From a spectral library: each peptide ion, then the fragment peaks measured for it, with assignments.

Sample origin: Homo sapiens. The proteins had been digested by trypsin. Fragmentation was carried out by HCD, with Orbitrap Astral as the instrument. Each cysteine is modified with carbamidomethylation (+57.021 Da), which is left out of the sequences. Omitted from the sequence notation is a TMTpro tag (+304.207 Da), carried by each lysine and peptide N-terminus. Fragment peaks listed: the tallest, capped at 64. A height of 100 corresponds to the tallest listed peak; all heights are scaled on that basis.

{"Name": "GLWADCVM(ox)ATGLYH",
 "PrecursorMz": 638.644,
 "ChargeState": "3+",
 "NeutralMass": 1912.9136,
 "mzs": [110.0711, 120.0803, 136.0754, 155.0808, 156.0766, 159.0912, 166.0858, 187.0734, 212.1025, 219.0795, 230.1689, 232.1102, 256.0923, 272.1591, 276.0646, 301.1289, 305.2131, 317.2068, 319.1401, 331.2027, 362.2358, 366.7232, 407.1425, 409.7172, 420.2402, 426.2364, 432.2245, 447.3257, 451.3194, 462.2384, 474.3178, 475.3196, 489.2437, 497.3077, 507.2753, 525.2986, 532.3414, 544.3409, 561.3028, 582.3581, 590.2915, 603.3766, 610.3876, 620.3575, 633.4050, 661.3314, 661.3973, 679.3770, 696.4008, 732.4400, 744.3702, 749.3990, 750.4136, 802.9046, 808.3657, 818.4214, 836.4301, 843.4415, 847.4606, 907.4295, 916.4816, 979.5030, 1007.4902, 1106.5638],
 "intensities": [34, 28, 68, 6, 94, 57, 6, 15, 5, 7, 8, 6, 6, 7, 9, 12, 10, 5, 49, 14, 38, 13, 6, 5, 15, 7, 6, 15, 30, 5, 8, 100, 17, 15, 17, 60, 6, 7, 6, 11, 19, 16, 11, 16, 14, 11, 65, 7, 14, 22, 18, 15, 5, 45, 16, 17, 23, 8, 37, 6, 26, 8, 14, 7],
 "label": ["imm H", "", "imm Y", "", "y1", "imm W", "", "", "", "internal M(ox)A", "", "", "", "internal TGL", "internal DC", "y2-H2O", "intact tag", "", "y2", "", "b1", "", "internal CVM(ox)", "", "", "", "y3", "a2", "", "", "", "b2", "y4", "", "", "", "", "", "", "", "y5", "", "", "", "a3", "y6", "b3", "", "", "b4", "y7-CH4SO", "", "", "", "y7", "", "", "", "b5", "y8", "", "a6", "b6", "b7"]}
Estimated confidence: 99%

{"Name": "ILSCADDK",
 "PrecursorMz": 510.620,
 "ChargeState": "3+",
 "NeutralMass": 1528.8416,
 "mzs": [120.0802, 141.0658, 159.0766, 159.0911, 185.0550, 187.0720, 203.0665, 204.0789, 230.1702, 232.0754, 233.1791, 300.7070, 304.2280, 305.2135, 309.2148, 335.2141, 347.1024, 366.7204, 369.2597, 369.7634, 388.2885, 390.3047, 403.1839, 405.3192, 417.2978, 418.2974, 450.3150, 451.3190, 465.2430, 467.6052, 507.8132, 516.8272, 520.3088, 530.3798, 531.3828, 532.3436, 564.3375, 564.8315, 565.3332, 566.3444, 577.3392, 578.3258, 590.4247, 600.4058, 600.8481, 609.5895, 618.4110, 628.3502, 628.4249, 642.3654, 651.3733, 654.6268, 664.3595, 681.3702, 687.4373, 692.2736, 700.9083, 725.4027, 734.3999, 752.4115, 778.4420, 781.3745, 898.6317, 920.1708],
 "intensities": [13, 13, 8, 7, 6, 12, 8, 16, 10, 11, 9, 10, 6, 22, 7, 8, 13, 9, 6, 9, 7, 27, 6, 6, 6, 100, 9, 93, 17, 7, 9, 5, 5, 6, 73, 8, 8, 13, 32, 56, 7, 9, 12, 32, 27, 8, 35, 22, 14, 7, 21, 13, 9, 63, 29, 10, 5, 11, 8, 19, 26, 8, 6, 22],
 "label": ["", "", "internal AD-CO", "", "", "internal AD", "", "internal CA-CO", "", "internal CA", "", "", "", "intact tag", "", "", "internal CAD", "", "", "", "", "a1", "", "", "", "b1", "", "y1", "", "", "", "", "", "", "b2", "", "", "", "", "y2", "", "", "a3", "b3-H2O", "", "", "b3", "", "", "", "", "", "", "y3", "", "", "", "", "y4-H2O", "y4", "b4", "", "", ""]}
Estimated confidence: 99%

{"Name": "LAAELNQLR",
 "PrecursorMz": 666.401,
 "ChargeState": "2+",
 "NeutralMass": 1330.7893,
 "mzs": [112.0868, 115.0864, 116.0706, 137.1177, 143.6117, 156.1131, 158.0924, 175.1190, 228.1338, 230.1701, 233.1806, 243.1086, 271.1751, 272.1232, 288.2026, 304.2216, 305.2148, 311.1762, 339.1660, 356.1929, 357.1902, 381.2248, 382.2084, 385.2073, 390.3039, 399.2354, 416.2623, 418.2994, 489.3357, 496.2508, 513.2784, 522.8041, 530.3039, 560.3728, 643.3887, 661.4183, 689.4160, 772.4327, 802.5011, 843.4698, 914.5081, 916.5391, 933.5662, 1027.5890, 1044.6008, 1084.6205, 1098.6425, 1099.6290, 1102.6376, 1152.6433, 1153.6425, 1156.6443, 1157.6438, 1159.6522, 1169.6691, 1170.6642, 1171.6628, 1173.6729, 1174.6729, 1175.6803, 1197.6680, 1198.6587, 1202.6855, 1205.6884],
 "intensities": [5, 3, 3, 3, 3, 3, 13, 55, 4, 13, 9, 9, 8, 4, 7, 4, 13, 3, 7, 9, 5, 3, 4, 5, 17, 6, 7, 31, 17, 6, 14, 3, 6, 18, 37, 4, 50, 6, 14, 13, 36, 12, 4, 10, 7, 4, 3, 6, 13, 5, 16, 5, 10, 10, 34, 80, 100, 16, 61, 67, 3, 6, 5, 4],
 "label": ["imm R-NH3", "", "", "", "", "", "y1-NH3", "y1", "internal LN", "", "", "internal NQ", "y2-NH3", "internal AAE", "y2", "", "intact tag", "", "", "internal LNQ", "", "", "", "internal AAEL", "a1", "y3-NH3", "y3", "b1", "b2", "", "y4-NH3", "", "y4", "b3", "y5", "a4", "b4", "y6", "b5", "y7", "y8", "b6", "", "", "b7", "", "", "", "", "", "", "", "", "", "", "", "", "", "", "", "", "", "", ""]}
Estimated confidence: 99%

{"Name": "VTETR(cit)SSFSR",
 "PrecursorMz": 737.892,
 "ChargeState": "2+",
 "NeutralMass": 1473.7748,
 "mzs": [112.0862, 115.0860, 120.0803, 158.0918, 175.1179, 216.1343, 230.1689, 233.1808, 245.1230, 262.1510, 305.2180, 376.2881, 392.1960, 404.2808, 496.2502, 505.3314, 566.2626, 583.2789, 634.3737, 694.3770, 707.3884, 716.3885, 720.3704, 729.3781, 735.4220, 740.3635, 752.4491, 798.4070, 841.4117, 849.5098, 892.5134, 953.4341, 962.5001, 1010.4808, 1028.4927, 1049.5356, 1054.4847, 1071.5016, 1199.5989, 1202.6176, 1226.6041, 1228.6149, 1235.6086, 1253.6104, 1255.6071, 1256.6284, 1258.6443, 1259.6418, 1269.6376, 1270.6349, 1271.6340, 1273.6464, 1276.6586, 1285.6073, 1295.6230, 1296.6182, 1299.6276, 1300.6329, 1302.6429, 1313.6406, 1316.6444, 1317.6824, 1318.6542, 1319.6675],
 "intensities": [5, 4, 7, 9, 23, 4, 11, 8, 8, 4, 6, 14, 4, 18, 9, 5, 3, 10, 9, 3, 13, 100, 4, 54, 4, 4, 8, 11, 10, 5, 4, 4, 4, 8, 12, 4, 4, 12, 6, 7, 3, 4, 5, 9, 4, 8, 3, 4, 7, 38, 39, 22, 22, 6, 7, 27, 10, 17, 15, 23, 9, 5, 4, 14],
 "label": ["imm R-NH3", "", "imm F", "y1-NH3", "y1", "", "", "", "y2-NH3", "y2", "", "a1", "y3-NH3", "b1", "y4", "b2", "y5-NH3", "y5", "b3", "", "", "", "", "prec-NH3^2", "b4", "y6", "", "", "y7", "", "b5", "y8-NH3", "b6-NH3", "", "", "b7-NH3", "y9-NH3", "y9", "", "", "", "", "", "", "", "", "", "", "", "", "", "", "", "", "", "", "", "", "", "", "", "", "", ""]}
Estimated confidence: 90%

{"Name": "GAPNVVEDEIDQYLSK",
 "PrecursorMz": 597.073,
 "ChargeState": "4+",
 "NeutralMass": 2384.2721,
 "mzs": [136.0751, 137.0750, 212.1019, 227.0663, 229.1172, 230.1688, 245.0752, 266.1509, 351.7140, 357.1745, 358.1579, 362.1387, 372.2207, 374.1188, 410.5826, 431.7065, 433.2721, 451.3213, 455.1807, 480.0212, 496.7519, 502.7678, 512.8103, 524.2521, 536.1631, 537.3463, 538.3481, 580.3245, 587.8008, 608.3254, 644.3701, 651.4318, 652.8023, 655.3455, 678.4506, 715.4406, 735.3732, 736.3773, 743.4462, 777.3856, 793.3442, 812.4149, 814.5054, 842.5052, 843.1469, 843.8444, 864.9346, 867.8463, 867.9270, 868.0614, 868.1636, 889.5134, 911.5040, 936.4952, 958.8054, 971.5463, 1004.0074, 1012.8471, 1053.2244, 1129.0188, 1193.8312, 1215.6348, 1273.9181, 1466.1970],
 "intensities": [53, 14, 35, 12, 17, 14, 41, 13, 12, 28, 28, 23, 35, 32, 12, 17, 91, 43, 12, 26, 15, 23, 14, 22, 15, 13, 100, 22, 38, 25, 87, 57, 14, 13, 14, 14, 14, 17, 35, 12, 12, 32, 17, 44, 28, 34, 53, 32, 18, 62, 52, 15, 16, 41, 27, 15, 15, 19, 12, 15, 31, 12, 34, 14],
 "label": ["imm Y", "", "", "", "", "", "", "", "", "internal IDQ", "", "", "", "internal EDE", "", "", "b2", "y1", "", "", "", "", "", "", "", "", "y2", "", "", "", "b4", "y3", "", "", "", "a5", "", "", "b5", "", "", "", "y4", "b6", "", "", "", "", "", "", "", "", "", "", "", "b7", "y15-NH3^2", "", "", "", "", "b9", "", ""]}
Estimated confidence: 99%